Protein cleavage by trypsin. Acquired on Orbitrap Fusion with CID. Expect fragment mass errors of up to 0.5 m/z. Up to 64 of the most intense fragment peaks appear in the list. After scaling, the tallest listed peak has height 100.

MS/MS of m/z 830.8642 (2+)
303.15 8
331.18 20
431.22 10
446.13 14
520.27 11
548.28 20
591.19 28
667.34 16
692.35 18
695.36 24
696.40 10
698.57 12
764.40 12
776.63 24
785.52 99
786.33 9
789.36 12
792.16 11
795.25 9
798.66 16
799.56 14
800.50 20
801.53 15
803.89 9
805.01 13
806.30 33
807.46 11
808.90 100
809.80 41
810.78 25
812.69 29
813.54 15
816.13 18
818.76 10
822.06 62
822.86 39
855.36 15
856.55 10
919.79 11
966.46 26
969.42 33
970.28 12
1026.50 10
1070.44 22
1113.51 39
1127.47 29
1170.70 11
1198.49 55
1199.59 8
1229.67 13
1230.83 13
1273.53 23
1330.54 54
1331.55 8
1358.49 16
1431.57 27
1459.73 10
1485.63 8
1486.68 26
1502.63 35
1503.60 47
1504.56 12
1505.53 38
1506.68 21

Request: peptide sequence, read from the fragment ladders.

Since the precursor at m/z 830.8642 has charge 2+, its neutral mass is 1659.714 Da.

y series, reading in from the C-terminus, initial value water plus a proton (19.018):
y2 303.15: +284.13 = a mass that would fit F + H, or H + M(+15.99), or Q + R
y? 591.19: +288.04 = a mass that would fit C(+57.02) + Q
y? 692.35: +101.16 = T
y? 806.30: +113.95 = N
y? 966.46: +160.16 = C(+57.02)
y? 1113.51: +147.05 = F
y? 1273.53: +160.02 = C(+57.02)
y? 1330.54: +57.01 = G
How far from the last y ion to MH+? 330.18 = T with the terminal +229.16

b series, N-terminal end first, starting from the mass of a proton (1.007):
b1 331.18: +330.17 = T with the terminal +229.16
b3 548.28: +217.10 = a mass that would fit C(+57.02) + G
b4 695.36: +147.08 = F
b5 855.36: +160.00 = C(+57.02)
b6 969.42: +114.06 = N
b7 1070.44: +101.02 = T
b8 1127.47: +57.03 = G
b9 1198.49: +71.02 = A
b10 1358.49: +160.00 = C(+57.02)
b11 1486.68: +128.19 = Q
Final b -> MH+ less water: 156.03 = R

The match is [+229.1629]-TGC[+57.0215]FC[+57.0215]NTGAC[+57.0215]QR (calculated mass 1659.712 Da).

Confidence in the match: 99%
Ion assignments: 303.15 is y2; 331.18 is b1; 520.27 is a3; 548.28 is b3; 591.19 is y5; 667.34 is a4; 692.35 is y6; 695.36 is b4; 696.40 is b4 13C; 789.36 is y7-NH3; 806.30 is y7; 807.46 is y7 13C; 822.06 is precursor-H2O++; 855.36 is b5; 856.55 is b5 13C; 966.46 is y8; 969.42 is b6; 970.28 is b6 13C; 1070.44 is b7; 1113.51 is y9; 1127.47 is b8; 1198.49 is b9; 1199.59 is b9 13C; 1273.53 is y10; 1330.54 is y11; 1331.55 is y11 13C; 1358.49 is b10; 1486.68 is b11